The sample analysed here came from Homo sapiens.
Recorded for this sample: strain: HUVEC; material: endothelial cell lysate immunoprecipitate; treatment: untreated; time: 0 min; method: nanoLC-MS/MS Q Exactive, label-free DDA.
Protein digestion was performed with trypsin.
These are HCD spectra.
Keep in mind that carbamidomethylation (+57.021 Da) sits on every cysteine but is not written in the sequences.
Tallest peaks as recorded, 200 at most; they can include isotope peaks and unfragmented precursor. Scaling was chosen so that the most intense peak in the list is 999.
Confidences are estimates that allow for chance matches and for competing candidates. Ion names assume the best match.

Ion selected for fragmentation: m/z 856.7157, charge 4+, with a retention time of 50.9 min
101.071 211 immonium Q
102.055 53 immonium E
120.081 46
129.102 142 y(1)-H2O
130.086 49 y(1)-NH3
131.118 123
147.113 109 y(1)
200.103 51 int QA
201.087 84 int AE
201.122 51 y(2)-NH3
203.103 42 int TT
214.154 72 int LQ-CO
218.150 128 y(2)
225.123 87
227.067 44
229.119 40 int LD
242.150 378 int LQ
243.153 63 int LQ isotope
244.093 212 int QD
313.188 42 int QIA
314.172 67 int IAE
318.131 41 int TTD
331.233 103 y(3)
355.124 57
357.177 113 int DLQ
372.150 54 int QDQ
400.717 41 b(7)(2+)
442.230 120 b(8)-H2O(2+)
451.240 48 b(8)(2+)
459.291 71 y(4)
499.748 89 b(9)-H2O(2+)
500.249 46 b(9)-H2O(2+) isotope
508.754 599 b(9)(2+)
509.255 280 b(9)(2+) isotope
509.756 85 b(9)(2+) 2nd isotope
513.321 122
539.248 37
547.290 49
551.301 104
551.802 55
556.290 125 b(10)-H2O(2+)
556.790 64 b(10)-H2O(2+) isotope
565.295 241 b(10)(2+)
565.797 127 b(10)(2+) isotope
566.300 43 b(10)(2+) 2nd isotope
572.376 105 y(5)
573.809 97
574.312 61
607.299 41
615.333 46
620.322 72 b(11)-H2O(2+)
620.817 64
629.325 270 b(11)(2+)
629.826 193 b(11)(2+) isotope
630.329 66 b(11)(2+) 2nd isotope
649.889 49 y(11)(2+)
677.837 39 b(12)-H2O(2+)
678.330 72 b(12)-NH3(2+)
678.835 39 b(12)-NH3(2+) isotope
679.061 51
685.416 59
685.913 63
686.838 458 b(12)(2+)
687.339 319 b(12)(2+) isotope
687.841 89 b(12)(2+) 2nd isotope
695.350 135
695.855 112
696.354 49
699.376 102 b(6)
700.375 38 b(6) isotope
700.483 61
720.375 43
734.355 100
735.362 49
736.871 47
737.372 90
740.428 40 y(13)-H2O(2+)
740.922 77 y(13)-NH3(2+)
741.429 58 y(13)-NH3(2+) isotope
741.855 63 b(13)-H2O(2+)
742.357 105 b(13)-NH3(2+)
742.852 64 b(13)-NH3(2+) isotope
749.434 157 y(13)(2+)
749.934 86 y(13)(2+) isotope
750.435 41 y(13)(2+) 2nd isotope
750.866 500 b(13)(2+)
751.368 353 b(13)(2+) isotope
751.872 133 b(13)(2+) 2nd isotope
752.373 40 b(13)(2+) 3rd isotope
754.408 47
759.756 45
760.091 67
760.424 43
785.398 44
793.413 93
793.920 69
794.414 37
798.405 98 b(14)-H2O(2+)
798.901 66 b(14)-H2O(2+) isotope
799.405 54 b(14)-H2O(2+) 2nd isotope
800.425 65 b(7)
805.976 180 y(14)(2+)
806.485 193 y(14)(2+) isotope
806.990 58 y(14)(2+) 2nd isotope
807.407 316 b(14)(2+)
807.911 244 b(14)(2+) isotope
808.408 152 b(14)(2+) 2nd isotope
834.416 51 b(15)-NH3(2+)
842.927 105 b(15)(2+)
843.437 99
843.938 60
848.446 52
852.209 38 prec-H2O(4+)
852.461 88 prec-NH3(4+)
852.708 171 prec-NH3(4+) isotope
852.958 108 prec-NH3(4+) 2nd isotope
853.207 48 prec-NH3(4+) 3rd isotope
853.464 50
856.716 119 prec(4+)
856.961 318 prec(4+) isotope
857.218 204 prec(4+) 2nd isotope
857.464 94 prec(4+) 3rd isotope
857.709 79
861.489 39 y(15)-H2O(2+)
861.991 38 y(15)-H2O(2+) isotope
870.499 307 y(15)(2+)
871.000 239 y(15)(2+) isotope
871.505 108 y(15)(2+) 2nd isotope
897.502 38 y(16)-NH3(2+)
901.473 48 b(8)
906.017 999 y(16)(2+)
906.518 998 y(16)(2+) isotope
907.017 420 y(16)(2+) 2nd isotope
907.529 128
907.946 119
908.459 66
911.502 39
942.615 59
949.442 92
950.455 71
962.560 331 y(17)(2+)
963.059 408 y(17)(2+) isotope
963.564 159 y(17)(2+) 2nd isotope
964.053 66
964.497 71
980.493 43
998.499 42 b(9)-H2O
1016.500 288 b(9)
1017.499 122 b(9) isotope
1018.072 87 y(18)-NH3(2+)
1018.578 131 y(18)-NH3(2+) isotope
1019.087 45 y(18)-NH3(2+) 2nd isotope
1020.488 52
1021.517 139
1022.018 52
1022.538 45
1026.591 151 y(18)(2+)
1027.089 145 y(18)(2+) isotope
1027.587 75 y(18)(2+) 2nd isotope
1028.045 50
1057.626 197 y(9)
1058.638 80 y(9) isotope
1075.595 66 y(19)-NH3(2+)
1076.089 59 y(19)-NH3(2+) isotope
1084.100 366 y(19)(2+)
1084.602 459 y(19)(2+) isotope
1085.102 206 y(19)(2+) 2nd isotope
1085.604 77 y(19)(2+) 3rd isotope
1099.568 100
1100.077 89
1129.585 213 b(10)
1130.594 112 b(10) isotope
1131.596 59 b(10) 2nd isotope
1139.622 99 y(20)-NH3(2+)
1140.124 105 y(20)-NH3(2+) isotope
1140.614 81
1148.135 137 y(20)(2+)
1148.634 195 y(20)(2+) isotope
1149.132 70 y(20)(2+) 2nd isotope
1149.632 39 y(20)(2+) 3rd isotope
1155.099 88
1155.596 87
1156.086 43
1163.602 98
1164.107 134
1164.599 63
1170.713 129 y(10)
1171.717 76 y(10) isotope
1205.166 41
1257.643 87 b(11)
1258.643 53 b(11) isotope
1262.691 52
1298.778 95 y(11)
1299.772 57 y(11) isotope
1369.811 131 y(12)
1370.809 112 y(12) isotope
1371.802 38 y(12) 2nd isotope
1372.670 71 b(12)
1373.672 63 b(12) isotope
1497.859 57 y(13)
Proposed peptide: RKLDGETTDLQDQIAELQAQIDELKLQLAK, firm
Modifications: none
Calculated mass: 3422.8257 Da
Error: +2.3 ppm
Share of listed intensity explained: 81%
Bond coverage: 21 of 29
From protein: Myosin-10 (MYH10, P35580)
Position in protein: 1058-1087
Observed mass: 3422.834 Da